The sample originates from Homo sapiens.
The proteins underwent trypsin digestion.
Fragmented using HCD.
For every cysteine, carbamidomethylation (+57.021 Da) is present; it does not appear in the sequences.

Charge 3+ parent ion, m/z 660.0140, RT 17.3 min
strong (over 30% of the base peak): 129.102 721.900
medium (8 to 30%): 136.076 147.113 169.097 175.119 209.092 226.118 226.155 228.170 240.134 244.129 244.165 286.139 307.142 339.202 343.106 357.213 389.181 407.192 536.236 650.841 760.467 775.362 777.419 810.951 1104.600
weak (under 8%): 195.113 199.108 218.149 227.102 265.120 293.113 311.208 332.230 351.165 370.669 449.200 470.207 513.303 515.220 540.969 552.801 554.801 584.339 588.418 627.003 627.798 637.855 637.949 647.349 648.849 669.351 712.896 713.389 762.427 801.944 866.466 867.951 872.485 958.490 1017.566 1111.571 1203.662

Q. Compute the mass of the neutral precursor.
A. 1977.020 Da = 3 × (m/z − 1.00728).

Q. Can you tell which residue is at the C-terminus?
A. Lysine (K).

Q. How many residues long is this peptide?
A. The peptide has 18 residues.

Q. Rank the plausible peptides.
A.
* DKYEPAAVSEQGDKKGKK (prob. 99%)

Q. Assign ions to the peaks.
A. 147.113 y(1)+ +K | 332.230 y(3)+ +GK | 588.418 y(5)+ +KK | 760.467 y(7)+ +GD | 1017.566 y(9)+ +EQ | 1104.600 y(10)+ +S | 552.801 y(10)++ | 1203.662 y(11)+ +V | 637.855 y(12)++ +A | 721.900 y(14)++ +PA | 867.951 y(16)++ +YE | 244.129 b(2)+ +DK | 407.192 b(3)+ +Y | 536.236 b(4)+ +E | 775.362 b(7)+ +PAA | 129.102 y(1)-H2O+ | 712.896 y(14)-H2O++ | 713.389 y(14)-NH3++ | 777.419 y(15)-H2O++ | 226.118 b(2)-H2O+ | 227.102 b(2)-NH3+ | 389.181 b(3)-H2O+ | 240.134 internal-PAA | 339.202 internal-PAAV | 136.076 imm. Y

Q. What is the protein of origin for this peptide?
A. Sodium/potassium-transporting ATPase subunit alpha-1 (ATP1A1, P05023), residues 8 to 25.

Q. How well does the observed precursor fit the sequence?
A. Using the theoretical m/z of 660.0128, one obtains an error of +1.7 ppm.